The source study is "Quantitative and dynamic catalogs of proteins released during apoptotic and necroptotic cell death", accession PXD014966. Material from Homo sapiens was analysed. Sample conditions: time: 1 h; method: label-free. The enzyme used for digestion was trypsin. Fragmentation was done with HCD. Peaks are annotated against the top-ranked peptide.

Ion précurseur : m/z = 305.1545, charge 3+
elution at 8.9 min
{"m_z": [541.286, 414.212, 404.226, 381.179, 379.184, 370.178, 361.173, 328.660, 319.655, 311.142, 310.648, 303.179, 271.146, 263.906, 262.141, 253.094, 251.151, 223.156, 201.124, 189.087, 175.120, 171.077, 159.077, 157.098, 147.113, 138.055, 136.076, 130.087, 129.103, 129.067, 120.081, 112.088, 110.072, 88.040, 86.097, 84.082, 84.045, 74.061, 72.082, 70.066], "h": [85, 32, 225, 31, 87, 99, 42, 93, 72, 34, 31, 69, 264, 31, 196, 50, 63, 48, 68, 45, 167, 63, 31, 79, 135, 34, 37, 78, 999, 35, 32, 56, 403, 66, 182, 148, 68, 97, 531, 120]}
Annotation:
72.08	Imm-V
74.06	Imm-T
84.05	Imm-Q-NH3
88.04	Imm-D
110.07	Imm-H
112.09	Imm-R-NH3
129.10	a2
157.10	b2
175.12	y1
201.12	int VT
253.09	int DH
262.14	y4-H2O++
271.15	y4++
303.18	y2
319.66	y5-H2O++
328.66	y5++
379.18	y6++
404.23	y3
541.29	y4
Best candidate: GVTDHTQR
Certainty: 0.99
Elemental formula: C36H60N14O14
Explained intensity: 73%
Backbone bonds with an ion: 6 of 7
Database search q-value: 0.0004
Measured neutral mass: 912.442 Da
Residues whose order the peaks leave open: G1-V2